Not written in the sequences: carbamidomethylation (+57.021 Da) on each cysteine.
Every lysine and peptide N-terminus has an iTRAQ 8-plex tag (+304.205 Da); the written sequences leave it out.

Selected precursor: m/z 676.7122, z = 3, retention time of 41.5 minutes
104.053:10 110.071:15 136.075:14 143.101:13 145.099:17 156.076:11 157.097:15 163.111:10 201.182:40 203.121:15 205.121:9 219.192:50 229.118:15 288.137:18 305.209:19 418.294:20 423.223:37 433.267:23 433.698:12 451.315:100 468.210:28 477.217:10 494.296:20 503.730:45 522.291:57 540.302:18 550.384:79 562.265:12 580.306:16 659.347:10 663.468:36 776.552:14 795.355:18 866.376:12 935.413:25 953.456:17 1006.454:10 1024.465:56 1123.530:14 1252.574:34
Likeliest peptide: QCSDASAVEILVK, confident
Modifications: only the fixed ones
Chemical formula: C73[13C]14H150N22[15N]2O28S
Theoretical neutral mass: 2027.1183 Da
Explained intensity: 44%
Backbone bonds with an ion: 8 of 12
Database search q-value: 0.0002
Protein's organism: Penaeus vannamei
Measured neutral mass: 2027.115 Da
Order not fixed by the main ion series: C2-D4, A5-A7
Explained peaks: 229.118 = int. VE, 305.209 = whole tag, 433.267 = b1, 451.315 = y1, 550.384 = y2, 663.468 = y3, 776.552 = y4, 795.355 = b4, 935.413 = b6-H2O, 1006.454 = b7-H2O, 1024.465 = b7, 1123.530 = b8, 1252.574 = b9

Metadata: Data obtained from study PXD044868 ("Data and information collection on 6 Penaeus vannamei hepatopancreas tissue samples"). The sample is from Penaeus vannamei. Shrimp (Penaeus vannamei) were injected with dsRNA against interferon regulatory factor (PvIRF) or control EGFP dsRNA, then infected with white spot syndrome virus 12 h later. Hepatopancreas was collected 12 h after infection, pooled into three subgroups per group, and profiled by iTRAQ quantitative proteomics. Experimental condition: material: hepatopancreas; treatment: white spot syndrome virus infection; time: 12 h post infection. Cleaved with trypsin. Run on Q Exactive HF.